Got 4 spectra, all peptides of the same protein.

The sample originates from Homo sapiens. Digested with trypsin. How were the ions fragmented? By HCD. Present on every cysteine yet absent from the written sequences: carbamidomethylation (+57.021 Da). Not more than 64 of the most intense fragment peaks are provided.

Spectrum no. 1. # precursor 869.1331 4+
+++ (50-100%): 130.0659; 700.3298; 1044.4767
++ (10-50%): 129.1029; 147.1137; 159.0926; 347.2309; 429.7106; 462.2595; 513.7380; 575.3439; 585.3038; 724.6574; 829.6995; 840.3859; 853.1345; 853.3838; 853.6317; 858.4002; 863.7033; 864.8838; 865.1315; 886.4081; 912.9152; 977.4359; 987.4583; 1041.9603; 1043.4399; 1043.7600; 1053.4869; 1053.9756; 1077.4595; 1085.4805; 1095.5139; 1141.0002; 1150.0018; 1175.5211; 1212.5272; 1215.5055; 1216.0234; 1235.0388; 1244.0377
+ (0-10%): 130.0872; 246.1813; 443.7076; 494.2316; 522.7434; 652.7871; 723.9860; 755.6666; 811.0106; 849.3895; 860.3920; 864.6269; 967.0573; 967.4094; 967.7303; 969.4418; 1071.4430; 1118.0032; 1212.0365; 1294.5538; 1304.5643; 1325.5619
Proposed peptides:
#1 RLAEDDWTGMESEEENKKDDEEM[+15.9949]DIDTVK (0.99)
What each peak is: y1 = 147.1137, y2 = 246.1813, y3 = 347.2309, y4 = 462.2595, y5 = 575.3439, y11 = 1325.5619, y15^2 = 912.9152, y16^2 = 977.4359, y17^2 = 1041.9603, y18^2 = 1085.4805, y18^3 = 723.9860, y19^2 = 1150.0018, y20^2 = 1215.5055, y21^2 = 1244.0377, y21^3 = 829.6995, y22^2 = 1294.5538, b5 = 585.3038, b6 = 700.3298, b7 = 886.4081, b7^2 = 443.7076, b8 = 987.4583, b8^2 = 494.2316, b9 = 1044.4767, b9^2 = 522.7434, b10 = 1175.5211, b11 = 1304.5643, b11^2 = 652.7871, b24^3 = 967.0573, y1-18 = 129.1029, y1-17 = 130.0872, y19-64^2 = 1118.0032, y19-18^2 = 1141.0002, y21-64^2 = 1212.0365, y21-18^2 = 1235.0388, b8-18 = 969.4418, b9-18^2 = 513.7380, precursor-64^4 = 853.1345, precursor-18^4 = 864.6269, precursor-17^4 = 864.8838, Imm-W = 159.0926, precursor-64^4 M+1 = 853.3838, precursor-64^4 M+2 = 853.6317, precursor-17^4 M+1 = 865.1315

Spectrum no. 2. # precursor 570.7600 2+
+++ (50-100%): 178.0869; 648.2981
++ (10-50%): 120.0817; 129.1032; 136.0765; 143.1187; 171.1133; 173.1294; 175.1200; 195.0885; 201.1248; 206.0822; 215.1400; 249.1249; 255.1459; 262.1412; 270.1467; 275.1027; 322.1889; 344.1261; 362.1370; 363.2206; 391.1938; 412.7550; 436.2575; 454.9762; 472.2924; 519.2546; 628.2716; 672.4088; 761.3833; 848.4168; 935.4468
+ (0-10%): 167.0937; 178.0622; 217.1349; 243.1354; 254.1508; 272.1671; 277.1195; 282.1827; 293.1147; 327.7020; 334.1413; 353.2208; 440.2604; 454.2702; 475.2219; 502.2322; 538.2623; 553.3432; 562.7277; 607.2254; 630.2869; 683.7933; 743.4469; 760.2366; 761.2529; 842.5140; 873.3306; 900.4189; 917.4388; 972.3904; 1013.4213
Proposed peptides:
#1 [+42.0106]-YSSLEQSER (0.90)
What each peak is: y1 = 175.1200, y3 = 391.1938, y4 = 519.2546, y5 = 648.2981, y6 = 761.3833, y7 = 848.4168, y8 = 935.4468, b1 = 206.0822, b2 = 293.1147, y4-17 = 502.2322, y5-18 = 630.2869, y8-18 = 917.4388, b2-18 = 275.1027, b3-18 = 362.1370, b4-18 = 475.2219, a1 = 178.0869, internal SL-28 = 173.1294, internal SL = 201.1248, internal LE-28 = 215.1400, internal LE = 243.1354, Imm-Y = 136.0765

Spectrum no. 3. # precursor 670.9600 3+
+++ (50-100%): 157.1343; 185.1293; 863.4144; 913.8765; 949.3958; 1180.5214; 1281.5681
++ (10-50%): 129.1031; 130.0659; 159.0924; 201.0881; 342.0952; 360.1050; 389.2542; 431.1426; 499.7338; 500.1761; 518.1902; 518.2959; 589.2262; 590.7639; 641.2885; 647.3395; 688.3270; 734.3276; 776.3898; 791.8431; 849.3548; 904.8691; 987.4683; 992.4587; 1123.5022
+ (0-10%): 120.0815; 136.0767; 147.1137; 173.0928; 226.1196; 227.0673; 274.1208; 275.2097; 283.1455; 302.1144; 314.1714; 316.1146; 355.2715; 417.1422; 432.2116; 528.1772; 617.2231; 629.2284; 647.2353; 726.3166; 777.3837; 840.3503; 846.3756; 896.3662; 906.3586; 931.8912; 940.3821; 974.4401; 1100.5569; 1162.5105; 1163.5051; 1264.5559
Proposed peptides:
#1 LAEDDWTGMESEEENKK (0.99)
What each peak is: y1 = 147.1137, y2 = 275.2097, y3 = 389.2542, y4 = 518.2959, y5 = 647.3395, y6 = 776.3898, y7 = 863.4144, y7^2 = 432.2116, y8 = 992.4587, y9 = 1123.5022, y10 = 1180.5214, y10^2 = 590.7639, y11 = 1281.5681, y11^2 = 641.2885, y12^2 = 734.3276, y13^2 = 791.8431, y14^2 = 849.3548, y15^2 = 913.8765, y16^2 = 949.3958, b2 = 185.1293, b3 = 314.1714, y1-18 = 129.1031, y8-18 = 974.4401, y10-18 = 1162.5105, y10-17 = 1163.5051, y14-18^2 = 840.3503, y15-18^2 = 904.8691, a2 = 157.1343, internal AE-28 = 173.0928, internal AE = 201.0881, internal DW-28 = 274.1208, internal DW = 302.1144, internal AED = 316.1146, internal EDD-18 = 342.0952, internal EDD = 360.1050, internal DDW = 417.1422, internal AEDD = 431.1426, internal DDWT = 518.1902, Imm-W = 159.0924

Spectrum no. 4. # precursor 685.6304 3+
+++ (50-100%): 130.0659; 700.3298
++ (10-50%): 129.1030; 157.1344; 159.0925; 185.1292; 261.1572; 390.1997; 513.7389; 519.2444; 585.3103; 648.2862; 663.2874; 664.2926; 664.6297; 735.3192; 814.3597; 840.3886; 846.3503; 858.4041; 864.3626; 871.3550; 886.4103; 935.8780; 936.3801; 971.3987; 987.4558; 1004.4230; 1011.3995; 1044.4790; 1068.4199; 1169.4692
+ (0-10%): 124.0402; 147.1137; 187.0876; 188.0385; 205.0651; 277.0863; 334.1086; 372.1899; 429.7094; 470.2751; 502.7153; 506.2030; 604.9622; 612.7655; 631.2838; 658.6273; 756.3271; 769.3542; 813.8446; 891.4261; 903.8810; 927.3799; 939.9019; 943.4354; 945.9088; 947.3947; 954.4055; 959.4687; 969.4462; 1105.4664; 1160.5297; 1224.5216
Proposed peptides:
#1 RLAEDDWTGM[+15.9949]ESEEENK (0.99)
What each peak is: y1 = 147.1137, y2 = 261.1572, y3 = 390.1997, y4 = 519.2444, y5 = 648.2862, y6 = 735.3192, y7 = 864.3626, y8 = 1011.3995, y8^2 = 506.2030, y9 = 1068.4199, y10 = 1169.4692, b4 = 470.2751, b6 = 700.3298, b7 = 886.4103, b8 = 987.4558, b9 = 1044.4790, y1-18 = 129.1030, y3-18 = 372.1899, y3-17^2 = 187.0876, y7-18 = 846.3503, y8-64 = 947.3947, y9-64 = 1004.4230, y10-64 = 1105.4664, b8-18 = 969.4462, b9-18^2 = 513.7389, a8 = 959.4687, precursor-64^3 = 664.2926, internal LA-28 = 157.1344, internal LA = 185.1292, internal GM[+15.9949] = 205.0651, internal M[+15.9949]E = 277.0863, internal GM[+15.9949]E = 334.1086, Imm-W = 159.0925, precursor-64^3 M+1 = 664.6297

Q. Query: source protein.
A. Snurportin-1 (SNUPN, O95149).

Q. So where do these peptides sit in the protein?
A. YSSLEQSER (35-43), RLAEDDWTGMESEEENK (64-80), RLAEDDWTGMESEEENKKDDEEMDIDTVK (64-92), LAEDDWTGMESEEENKK (65-81).

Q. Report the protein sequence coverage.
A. Of the 360 residues in the protein, the peptides cover 38, or 11%.